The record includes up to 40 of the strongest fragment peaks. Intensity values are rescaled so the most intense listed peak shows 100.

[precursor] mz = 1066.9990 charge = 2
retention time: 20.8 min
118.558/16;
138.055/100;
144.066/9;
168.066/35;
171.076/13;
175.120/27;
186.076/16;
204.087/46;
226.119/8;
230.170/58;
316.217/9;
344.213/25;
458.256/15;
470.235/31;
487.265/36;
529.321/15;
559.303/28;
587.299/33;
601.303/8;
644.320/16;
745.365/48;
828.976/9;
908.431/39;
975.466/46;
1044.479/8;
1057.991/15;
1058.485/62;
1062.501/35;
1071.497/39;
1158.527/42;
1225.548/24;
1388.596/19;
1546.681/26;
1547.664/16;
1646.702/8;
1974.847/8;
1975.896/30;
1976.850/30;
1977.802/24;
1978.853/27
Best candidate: (tmt)-NNEGTYYSPNYNPQSR
Assignment confidence: 0.99
Competing matches: nothing close
Intensity explained: 64%
Backbone bonds with an ion: 11 of 15
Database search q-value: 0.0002
Protein match: Ceruloplasmin (CP, P00450)
Protein's organism: Homo sapiens
Precursor neutral mass: 2131.983 Da
Fragment annotation: 175.120 y1; 226.119 internal PQ; 230.170 cleaved tag; 316.217 a1; 344.213 b1; 458.256 b2; 470.235 y4-NH3; 487.265 y4; 559.303 a3; 587.299 b3; 601.303 y5; 644.320 b4; 745.365 b5; 908.431 b6; 975.466 y8; 1044.479 y9-H2O; 1057.991 precursor-H2O(2+); 1058.485 precursor-NH3(2+); 1062.501 y9; 1071.497 b7; 1158.527 b8; 1225.548 y10; 1388.596 y11; 1546.681 y13; 1646.702 b12

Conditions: This sample is of Homo sapiens origin. Peptides were produced with trypsin as the protease. Data were collected with HCD fragmentation on Q Exactive.